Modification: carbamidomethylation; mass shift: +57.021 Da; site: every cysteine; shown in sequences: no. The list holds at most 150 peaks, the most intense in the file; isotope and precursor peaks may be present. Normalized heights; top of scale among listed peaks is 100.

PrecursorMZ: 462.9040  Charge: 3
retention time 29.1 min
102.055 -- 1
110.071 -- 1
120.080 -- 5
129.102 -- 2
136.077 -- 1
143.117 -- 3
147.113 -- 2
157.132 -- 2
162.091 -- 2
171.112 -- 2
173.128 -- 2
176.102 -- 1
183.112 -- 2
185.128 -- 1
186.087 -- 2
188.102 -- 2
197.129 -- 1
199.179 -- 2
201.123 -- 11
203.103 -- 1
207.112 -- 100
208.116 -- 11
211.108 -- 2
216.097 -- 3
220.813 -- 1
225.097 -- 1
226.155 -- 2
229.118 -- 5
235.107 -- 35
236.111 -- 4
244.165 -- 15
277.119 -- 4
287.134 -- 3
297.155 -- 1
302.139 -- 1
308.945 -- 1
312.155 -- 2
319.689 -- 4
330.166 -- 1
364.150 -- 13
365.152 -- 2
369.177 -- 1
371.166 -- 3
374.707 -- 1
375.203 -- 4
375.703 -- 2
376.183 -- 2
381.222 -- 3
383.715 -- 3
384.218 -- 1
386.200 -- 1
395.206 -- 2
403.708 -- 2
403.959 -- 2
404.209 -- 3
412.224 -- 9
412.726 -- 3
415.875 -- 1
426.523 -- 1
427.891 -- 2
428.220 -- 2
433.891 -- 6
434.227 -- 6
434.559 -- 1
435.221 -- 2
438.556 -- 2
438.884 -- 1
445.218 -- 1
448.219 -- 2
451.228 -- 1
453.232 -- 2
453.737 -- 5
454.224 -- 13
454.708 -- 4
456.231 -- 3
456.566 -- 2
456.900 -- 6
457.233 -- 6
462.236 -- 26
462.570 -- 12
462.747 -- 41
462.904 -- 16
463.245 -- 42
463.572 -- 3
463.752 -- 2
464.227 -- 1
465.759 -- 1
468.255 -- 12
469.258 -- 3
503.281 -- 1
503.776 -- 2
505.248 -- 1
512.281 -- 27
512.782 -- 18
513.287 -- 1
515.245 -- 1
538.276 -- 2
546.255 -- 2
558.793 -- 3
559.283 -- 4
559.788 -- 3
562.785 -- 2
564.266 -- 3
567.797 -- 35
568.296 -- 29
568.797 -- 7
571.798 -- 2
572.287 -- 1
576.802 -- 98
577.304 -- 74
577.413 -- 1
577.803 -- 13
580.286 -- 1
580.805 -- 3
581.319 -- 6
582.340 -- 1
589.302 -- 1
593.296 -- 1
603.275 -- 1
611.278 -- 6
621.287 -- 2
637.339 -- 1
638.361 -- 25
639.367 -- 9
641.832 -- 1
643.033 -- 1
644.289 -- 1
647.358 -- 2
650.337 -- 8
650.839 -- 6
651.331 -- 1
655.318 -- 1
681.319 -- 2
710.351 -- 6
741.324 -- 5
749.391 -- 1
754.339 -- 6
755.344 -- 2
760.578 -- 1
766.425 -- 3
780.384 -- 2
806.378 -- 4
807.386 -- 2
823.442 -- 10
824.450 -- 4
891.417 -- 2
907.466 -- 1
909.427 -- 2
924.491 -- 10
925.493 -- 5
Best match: SFEVTGQGLSHPK (prob. 0.99)
Modified residues: none
Formula: C61H95N17O20
Calculated monoisotopic mass: 1385.6939 Da
Precursor error: -2.7 ppm
Residues the ladder does not order: G8-L9
Annotation:
m/z 102.06: immonium E
m/z 110.07: immonium H
m/z 120.08: immonium F
m/z 129.10: y1-H2O
m/z 143.12: int GL-CO
m/z 147.11: y1
m/z 171.11: int GL
m/z 173.13: int VT-CO
m/z 183.11: int VT-H2O
m/z 186.09: int GQ
m/z 201.12: int VT
m/z 207.11: a2
m/z 208.12: a2 iso1
m/z 211.11: int EV-H2O
m/z 225.10: int SH
m/z 226.16: y2-H2O
m/z 229.12: int EV
m/z 235.11: b2
m/z 236.11: b2 iso1
m/z 244.17: y2
m/z 277.12: int FE
m/z 287.13: int TGQ
m/z 312.16: int EVT-H2O
m/z 319.69: y6^2
m/z 330.17: int EVT
m/z 364.15: b3
m/z 365.15: b3 iso1
m/z 374.71: y7-H2O^2
m/z 375.20: y7-NH3^2
m/z 375.70: y7-NH3^2 iso1
m/z 381.22: y3
m/z 383.72: y7^2
m/z 384.22: y7^2 iso1
m/z 386.20: int VTGQ
m/z 395.21: int GLSH
m/z 403.71: y8-NH3^2
m/z 412.22: y8^2
m/z 412.73: y8^2 iso1
m/z 433.89: y12^3
m/z 434.23: y12^3 iso1
m/z 434.56: y12^3 iso2
m/z 451.23: y4-NH3
m/z 453.74: y9-H2O^2
m/z 456.90: precursor-H2O^3
m/z 457.23: precursor-H2O^3 iso1
m/z 462.90: precursor^3
m/z 468.26: y4
m/z 469.26: y4 iso1
m/z 503.28: y10-H2O^2
m/z 512.28: y10^2
m/z 512.78: y10^2 iso1
m/z 513.29: y10^2 iso2
m/z 546.26: b5-H2O
m/z 564.27: b5
m/z 567.80: y11-H2O^2
m/z 568.30: y11-H2O^2 iso1
m/z 568.80: y11-H2O^2 iso2
m/z 576.80: y11^2
m/z 577.30: y11^2 iso1
m/z 577.80: y11^2 iso2
m/z 593.30: a6
m/z 603.28: b6-H2O
m/z 621.29: b6
m/z 638.36: y6
m/z 639.37: y6 iso1
m/z 641.83: y12-NH3^2
m/z 650.34: y12^2
m/z 650.84: y12^2 iso1
m/z 749.39: y7-NH3
m/z 766.43: y7
m/z 823.44: y8
m/z 824.45: y8 iso1
m/z 907.47: y9-NH3
m/z 924.49: y9
m/z 925.49: y9 iso1

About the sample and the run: Conditions of this sample: run type: standard. Note that fragmentation was by HCD. Source: synthetic peptides.